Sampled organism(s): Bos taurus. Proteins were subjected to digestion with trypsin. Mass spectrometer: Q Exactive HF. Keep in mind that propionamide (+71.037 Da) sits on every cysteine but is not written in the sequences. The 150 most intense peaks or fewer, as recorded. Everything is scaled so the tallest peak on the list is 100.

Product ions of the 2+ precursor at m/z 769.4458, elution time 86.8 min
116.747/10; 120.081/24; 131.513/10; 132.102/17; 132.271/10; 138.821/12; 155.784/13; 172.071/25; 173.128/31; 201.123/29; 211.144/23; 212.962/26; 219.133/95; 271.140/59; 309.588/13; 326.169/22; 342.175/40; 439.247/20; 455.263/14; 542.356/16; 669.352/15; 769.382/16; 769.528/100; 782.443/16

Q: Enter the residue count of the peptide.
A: Length: 15 residues.

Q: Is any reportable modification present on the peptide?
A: No, nothing to report.

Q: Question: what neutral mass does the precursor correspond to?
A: A neutral mass of 1536.877 Da follows from (m/z − 1.00728) × 2.

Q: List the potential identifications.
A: NGVAIVDIVDPLISL
Conf.: very high

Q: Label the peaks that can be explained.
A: 132.10 = y(1); 219.13 = y(2); 542.36 = y(5); 172.07 = b(2); 271.14 = b(3); 342.18 = b(4); 455.26 = b(5); 669.35 = b(7); 782.44 = b(8); 201.12 = y(2)-H2O; 211.14 = int PL; 326.17 = int DPL

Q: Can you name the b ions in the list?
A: b2, b3, b4, b5, b7 and b8.

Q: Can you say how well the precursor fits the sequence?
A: m/z (calc) = 769.4454; error = +0.5 ppm.

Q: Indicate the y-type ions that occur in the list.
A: y1, y2 and y5.